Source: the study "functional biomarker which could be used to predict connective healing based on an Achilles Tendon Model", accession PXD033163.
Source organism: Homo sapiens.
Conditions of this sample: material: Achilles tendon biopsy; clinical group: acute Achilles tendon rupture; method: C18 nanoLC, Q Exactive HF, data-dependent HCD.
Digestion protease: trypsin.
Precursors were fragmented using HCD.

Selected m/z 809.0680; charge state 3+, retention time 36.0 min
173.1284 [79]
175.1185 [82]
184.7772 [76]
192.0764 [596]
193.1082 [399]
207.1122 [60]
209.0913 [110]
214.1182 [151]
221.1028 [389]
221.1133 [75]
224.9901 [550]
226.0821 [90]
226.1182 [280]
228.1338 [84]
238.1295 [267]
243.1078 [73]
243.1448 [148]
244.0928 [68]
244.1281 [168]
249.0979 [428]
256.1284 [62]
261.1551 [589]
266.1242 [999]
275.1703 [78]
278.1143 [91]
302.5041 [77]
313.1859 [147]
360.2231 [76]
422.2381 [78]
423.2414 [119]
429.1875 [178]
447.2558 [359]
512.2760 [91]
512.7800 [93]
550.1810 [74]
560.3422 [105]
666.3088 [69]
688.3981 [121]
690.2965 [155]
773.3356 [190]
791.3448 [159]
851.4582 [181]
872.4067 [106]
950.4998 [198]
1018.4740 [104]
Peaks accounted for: y2 +NK = 261.16, y3 +V = 360.22, y4 +S = 447.26, y5 +I = 560.34, y6 +Q = 688.40, y7 +Y = 851.46, b2 +[Carbamidomethyl]-AH = 266.12, b3 +Y = 429.19, b6 +GGF = 690.30, b7 +T = 791.34, b9 +VQ = 1018.47, y2-H2O = 243.14, y2-NH3 = 244.13, b7-H2O = 773.34, b8-H2O = 872.41, a2 = 238.13, int VN = 214.12, int NE-H2O = 226.08, int VQ = 228.13, int QN = 243.11, int NE = 244.09, int YGG = 278.11
Sequence: [Carbamidomethyl]-AHYGGFTVQNEANKYQISVNK
Estimated confidence: 55%
Other contenders: AH[Carbamidomethyl]YGGFTVQNEANKYQISVNK, probability 15%
The site of the modification is ambiguous.
Observed mass: 2424.182 Da